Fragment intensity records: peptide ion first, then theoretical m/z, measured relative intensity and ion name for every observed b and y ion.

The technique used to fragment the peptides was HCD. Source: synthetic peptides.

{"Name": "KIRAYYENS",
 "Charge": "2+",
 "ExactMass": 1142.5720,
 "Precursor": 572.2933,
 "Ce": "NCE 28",
 "m_z": [106.050, 220.093, 242.186, 349.135, 398.229, 398.287, 462.751, 519.772, 632.388, 795.451, 902.400, 924.494, 1015.484, 1038.537],
 "rel_int": [90, 500, 30, 60, 190, 60, 680, 1000, 210, 350, 130, 890, 150, 110],
 "ann": ["y1", "y2", "b2", "y3", "b6++", "b3", "b7++", "b8++", "b5", "b6", "y7", "b7", "y8", "b8"]}

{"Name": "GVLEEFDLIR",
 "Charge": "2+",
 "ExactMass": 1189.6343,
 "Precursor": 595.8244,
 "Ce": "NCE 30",
 "m_z": [157.097, 175.119, 270.181, 399.224, 401.287, 516.314, 517.779, 663.382, 792.425, 903.446, 921.468, 1034.552],
 "rel_int": [140, 90, 170, 80, 100, 190, 140, 380, 820, 120, 1000, 130],
 "ann": ["b2", "y1", "b3", "b4", "y3", "y4", "y8++", "y5", "y6", "b8", "y7", "y8"]}

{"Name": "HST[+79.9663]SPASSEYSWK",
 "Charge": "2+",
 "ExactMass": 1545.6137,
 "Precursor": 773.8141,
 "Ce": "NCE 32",
 "m_z": [147.113, 225.098, 331.121, 333.192, 406.112, 420.224, 493.144, 527.746, 583.287, 661.234, 712.330, 748.266, 799.362, 886.394, 957.431, 964.341, 1054.484, 1127.404, 1141.516, 1214.436, 1409.562],
 "rel_int": [290, 1000, 30, 380, 180, 320, 120, 70, 300, 50, 70, 50, 130, 170, 110, 210, 780, 100, 650, 100, 60],
 "ann": ["y1", "b2", "b6++", "y2", "b3", "y3", "b4", "y9++", "y4", "b6", "y5", "b7", "y6", "y7", "y8", "b9", "y9", "b10", "y10", "b11", "y12"]}

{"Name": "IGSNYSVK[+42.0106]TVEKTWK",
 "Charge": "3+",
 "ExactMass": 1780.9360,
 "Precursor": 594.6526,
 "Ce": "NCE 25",
 "m_z": [147.113, 171.113, 258.145, 531.303, 562.335, 580.837, 624.353, 691.377, 705.885, 762.906, 790.446, 806.422, 834.933, 891.493, 1061.599, 1247.699],
 "rel_int": [20, 70, 20, 40, 10, 30, 180, 20, 110, 100, 20, 380, 1000, 40, 20, 10],
 "ann": ["y1", "b2", "b3", "y8++", "y4", "y9++", "y10++", "y5", "y11++", "y12++", "y6", "y13++", "y14++", "y7", "y8", "y10"]}

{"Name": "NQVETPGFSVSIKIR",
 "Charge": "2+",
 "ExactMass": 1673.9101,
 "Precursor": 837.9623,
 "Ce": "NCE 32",
 "m_z": [175.119, 243.109, 288.203, 342.177, 416.298, 471.220, 529.382, 552.332, 572.267, 602.856, 616.414, 715.482, 716.912, 802.515, 949.583, 1006.604, 1103.657, 1204.705, 1333.747, 1432.816],
 "rel_int": [50, 850, 30, 330, 50, 110, 20, 130, 40, 60, 60, 30, 20, 100, 40, 80, 1000, 280, 370, 190],
 "ann": ["y1", "b2", "y2", "b3", "y3", "b4", "y4", "y10++", "b5", "y11++", "y5", "y6", "y13++", "y7", "y8", "y9", "y10", "y11", "y12", "y13"]}